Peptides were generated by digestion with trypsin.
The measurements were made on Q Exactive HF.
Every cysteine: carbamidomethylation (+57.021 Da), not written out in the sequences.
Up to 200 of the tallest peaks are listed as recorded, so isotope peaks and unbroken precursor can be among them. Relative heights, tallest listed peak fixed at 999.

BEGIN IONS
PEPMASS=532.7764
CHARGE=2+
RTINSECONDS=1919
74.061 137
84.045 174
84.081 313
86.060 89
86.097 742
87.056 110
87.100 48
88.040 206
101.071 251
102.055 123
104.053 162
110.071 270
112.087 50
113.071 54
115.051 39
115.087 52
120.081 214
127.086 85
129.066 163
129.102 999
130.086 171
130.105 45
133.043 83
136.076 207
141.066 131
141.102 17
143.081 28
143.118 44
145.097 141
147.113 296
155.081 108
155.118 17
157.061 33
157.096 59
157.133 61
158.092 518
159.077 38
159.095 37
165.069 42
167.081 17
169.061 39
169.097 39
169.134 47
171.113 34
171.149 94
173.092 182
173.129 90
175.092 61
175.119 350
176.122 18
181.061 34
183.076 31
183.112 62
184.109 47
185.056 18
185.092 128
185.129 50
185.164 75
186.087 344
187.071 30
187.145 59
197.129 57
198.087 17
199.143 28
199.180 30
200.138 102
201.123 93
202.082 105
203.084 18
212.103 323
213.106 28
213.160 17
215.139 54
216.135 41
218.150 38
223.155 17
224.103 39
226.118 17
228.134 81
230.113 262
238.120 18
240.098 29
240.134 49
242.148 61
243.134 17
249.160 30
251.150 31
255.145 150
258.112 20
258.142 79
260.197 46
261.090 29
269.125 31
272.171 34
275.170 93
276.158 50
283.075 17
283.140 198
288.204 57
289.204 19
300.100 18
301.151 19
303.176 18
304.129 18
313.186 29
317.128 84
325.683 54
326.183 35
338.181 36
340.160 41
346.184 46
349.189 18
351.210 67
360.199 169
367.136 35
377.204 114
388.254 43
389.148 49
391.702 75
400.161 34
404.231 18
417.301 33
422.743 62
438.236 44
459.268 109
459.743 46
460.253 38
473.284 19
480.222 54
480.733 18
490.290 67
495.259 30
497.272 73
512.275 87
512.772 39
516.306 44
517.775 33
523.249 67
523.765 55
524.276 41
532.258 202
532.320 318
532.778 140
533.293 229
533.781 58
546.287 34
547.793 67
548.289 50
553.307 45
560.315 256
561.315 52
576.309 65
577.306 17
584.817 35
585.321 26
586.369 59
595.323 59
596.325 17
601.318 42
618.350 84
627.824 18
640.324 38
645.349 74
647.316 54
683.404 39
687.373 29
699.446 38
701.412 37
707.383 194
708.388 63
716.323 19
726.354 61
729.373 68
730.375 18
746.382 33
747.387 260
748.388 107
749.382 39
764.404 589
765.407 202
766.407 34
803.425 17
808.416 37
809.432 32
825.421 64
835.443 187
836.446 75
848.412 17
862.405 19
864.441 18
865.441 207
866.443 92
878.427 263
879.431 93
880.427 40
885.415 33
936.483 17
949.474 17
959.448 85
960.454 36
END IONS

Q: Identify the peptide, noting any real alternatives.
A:
* GATAGFTVGQR	99%

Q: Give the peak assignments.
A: 764.404 -> y_7, 158.092 -> y_1-NH3, 175.119 -> y_1, 212.103 -> b_3-H2O, 230.113 -> b_3, 560.315 -> y_5, 101.071 -> a_2, 120.081 -> immonium F, 765.407 -> y_7 13C, 283.140 -> b_4-H2O, 707.383 -> y_6, 835.443 -> y_8, 84.045 -> immonium Q-NH3, 360.199 -> y_3, 129.066 -> b_2, 532.778 -> precursor^2, 74.061 -> immonium T, 459.268 -> y_4, 836.446 -> y_8 13C, 708.388 -> y_6 13C, 561.315 -> y_5 13C, 112.087 -> immonium R-NH3, 459.743 -> y_9-H2O^2, 340.160 -> b_5-H2O, 159.095 -> y_1-NH3 13C, 766.407 -> y_7 13C2, 495.259 -> y_10-H2O^2, 213.106 -> b_3-H2O 13C, 301.151 -> b_4, 176.122 -> y_1 13C, 303.176 -> y_2, 936.483 -> y_9

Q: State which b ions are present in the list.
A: b2, b3 and b4.

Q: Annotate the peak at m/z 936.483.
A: The ion observed at m/z 936.483 is y_9. It represents the last 9 residues (TAGFTVGQR), charge 1+.

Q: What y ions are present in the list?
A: y1, y2, y3, y4, y5, y6, y7, y8 and y9.

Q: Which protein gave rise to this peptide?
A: PPPDE domain-containing protein (A0A7M7M7G4), residues 160 to 170; the same sequence is also encoded elsewhere (other genes: 5).